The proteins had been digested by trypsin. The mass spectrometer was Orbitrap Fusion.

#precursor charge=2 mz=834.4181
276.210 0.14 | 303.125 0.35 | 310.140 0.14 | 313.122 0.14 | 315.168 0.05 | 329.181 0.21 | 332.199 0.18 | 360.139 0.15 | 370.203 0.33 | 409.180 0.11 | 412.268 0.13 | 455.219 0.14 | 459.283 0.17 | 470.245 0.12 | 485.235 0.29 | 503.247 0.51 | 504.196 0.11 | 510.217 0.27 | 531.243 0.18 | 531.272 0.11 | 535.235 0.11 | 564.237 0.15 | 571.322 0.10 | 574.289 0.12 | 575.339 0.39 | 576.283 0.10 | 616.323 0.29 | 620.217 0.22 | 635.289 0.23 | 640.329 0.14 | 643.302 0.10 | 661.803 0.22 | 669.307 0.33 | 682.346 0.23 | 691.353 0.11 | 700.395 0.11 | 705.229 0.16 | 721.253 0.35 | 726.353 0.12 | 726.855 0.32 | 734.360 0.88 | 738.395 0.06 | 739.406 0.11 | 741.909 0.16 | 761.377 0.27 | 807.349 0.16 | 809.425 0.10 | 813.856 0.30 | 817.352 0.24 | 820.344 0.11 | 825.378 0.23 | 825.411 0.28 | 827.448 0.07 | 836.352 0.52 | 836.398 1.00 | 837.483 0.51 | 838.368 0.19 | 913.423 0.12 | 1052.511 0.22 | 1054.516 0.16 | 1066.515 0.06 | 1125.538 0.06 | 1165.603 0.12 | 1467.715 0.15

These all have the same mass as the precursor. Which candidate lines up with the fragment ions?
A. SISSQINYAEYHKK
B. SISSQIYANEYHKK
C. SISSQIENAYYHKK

C. How many b and y ions match? 9 for A, 9 for B and 11 for C.

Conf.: confident, 99%
What each peak is: 329.181 -> int(SQI), 412.268 -> y3, 485.235 -> b5-H2O, 503.247 -> b5, 535.235 -> int(AYYH), 574.289 -> y9-H2O++, 575.339 -> y4, 616.323 -> b6, 682.346 -> y11-NH3++, 734.360 -> y12++, 738.395 -> y5, 761.377 -> b13++, 809.425 -> y6, 825.411 -> parent-H2O++, 913.423 -> b9-NH3, 1052.511 -> y8, 1165.603 -> y9, 1467.715 -> y12